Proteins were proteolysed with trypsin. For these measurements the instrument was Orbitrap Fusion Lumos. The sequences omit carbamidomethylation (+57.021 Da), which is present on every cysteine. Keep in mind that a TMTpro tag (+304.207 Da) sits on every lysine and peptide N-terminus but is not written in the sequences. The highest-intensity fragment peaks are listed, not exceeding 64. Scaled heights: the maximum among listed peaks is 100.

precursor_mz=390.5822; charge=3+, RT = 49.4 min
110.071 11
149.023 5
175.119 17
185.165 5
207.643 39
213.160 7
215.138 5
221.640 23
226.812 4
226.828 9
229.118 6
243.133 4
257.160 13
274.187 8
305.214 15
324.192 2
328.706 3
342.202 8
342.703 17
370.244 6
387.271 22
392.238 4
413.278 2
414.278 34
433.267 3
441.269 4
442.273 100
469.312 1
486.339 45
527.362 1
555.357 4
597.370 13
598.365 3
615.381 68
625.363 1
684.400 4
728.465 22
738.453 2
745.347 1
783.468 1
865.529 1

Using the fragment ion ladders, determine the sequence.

The precursor is at m/z 390.5822, its charge is 3+, and its neutral mass is 1168.725 Da.

y series, read from the C-terminus, beginning at water plus a proton (19.018):
y1 175.119: +156.101 = R
y2 274.187: +99.068 = V
y3 387.271: +113.084 = L/I
y4 486.339: +99.068 = V
y5 615.381: +129.042 = E
y6 728.465: +113.084 = L/I
From the final y ion to the whole peptide (MH+): 441.27 = H with the terminal +304.21

In the b series, reading runs from the N-terminus and begins at a proton (1.007):
b1 442.273: +441.266 = H with the terminal +304.21
b2 555.357: +113.084 = L/I
b3 684.400: +129.043 = E
b4 783.468: +99.068 = V
From the end of the b ladder to the whole peptide (MH+, less water): 368.25 = a stretch of undetermined residues

The matched peptide reads HIEVIVR and has a calculated mass of 1168.725 Da. The mass differences alone cannot distinguish L from I.

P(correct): 99%
Peaks accounted for:
| m/z | ion |
|---|---|
| 175.119 | y1 |
| 274.187 | y2 |
| 387.271 | y3 |
| 486.339 | y4 |
| 615.381 | y5 |
| 728.465 | y6 |
| 442.273 | b1 |
| 221.640 | b1^2 |
| 555.357 | b2 |
| 684.400 | b3 |
| 342.703 | b3^2 |
| 783.468 | b4 |
| 392.238 | b4^2 |
| 257.160 | y2-17 |
| 370.244 | y3-17 |
| 469.312 | y4-17 |
| 597.370 | y5-18 |
| 414.278 | a1 |
| 527.362 | a2 |
| 185.165 | internal VI-28 |
| 213.160 | internal VI |
| 215.138 | internal IE-28 |
| 229.118 | internal EV |
| 243.133 | internal IE |
| 324.192 | internal IEV-18 |
| 342.202 | internal IEV |
| 441.269 | internal EVIV |
| 110.071 | H immonium |
| 305.214 | cleaved tag |